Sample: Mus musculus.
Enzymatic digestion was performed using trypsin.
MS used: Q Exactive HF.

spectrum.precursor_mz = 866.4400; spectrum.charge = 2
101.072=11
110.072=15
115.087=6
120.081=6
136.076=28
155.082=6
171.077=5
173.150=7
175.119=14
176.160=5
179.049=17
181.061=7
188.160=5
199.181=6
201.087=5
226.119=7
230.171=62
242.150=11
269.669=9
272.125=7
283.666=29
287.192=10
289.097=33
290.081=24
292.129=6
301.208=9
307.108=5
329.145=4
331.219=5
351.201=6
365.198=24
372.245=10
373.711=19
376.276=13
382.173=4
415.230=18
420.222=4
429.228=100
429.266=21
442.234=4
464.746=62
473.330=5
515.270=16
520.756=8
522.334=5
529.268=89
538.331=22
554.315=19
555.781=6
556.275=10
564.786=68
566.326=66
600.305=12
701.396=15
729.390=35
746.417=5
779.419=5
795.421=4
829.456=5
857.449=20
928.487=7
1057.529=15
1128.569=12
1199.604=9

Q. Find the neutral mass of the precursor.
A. 1730.865 Da, from (m/z − 1.00728) × 2.

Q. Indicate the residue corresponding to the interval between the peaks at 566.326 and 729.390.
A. A difference of 163.064 is observed; it matches tyrosine (Y), residue mass 163.063.

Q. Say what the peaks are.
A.
529.27 b8^2
564.79 b9^2
566.33 b4
464.75 b7^2
230.17 intact tag
729.39 b5
289.10 y2-H2O
136.08 Y immonium
290.08 y2-NH3
538.33 a4
429.27 b3
857.45 b6
179.05 y1
1057.53 b8
110.07 H immonium
701.40 a5
600.31 b10^2
1128.57 b9
242.15 internal LQ
101.07 Q immonium
556.28 b9-NH3^2
372.25 b2
301.21 b1
1199.60 b10
520.76 b8-NH3^2
272.13 internal AEA
928.49 b7
292.13 internal YQ
555.78 b9-H2O^2
201.09 internal AE
307.11 y2
829.46 a6
329.15 internal QAE

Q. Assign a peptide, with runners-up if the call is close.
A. {"(+229.16)-AAGHYQAEAALLQC(+57.02)": "very strong"}

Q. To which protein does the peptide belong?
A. Beta-galactosidase (lacZ, P00722, Escherichia coli), residues 813 to 826.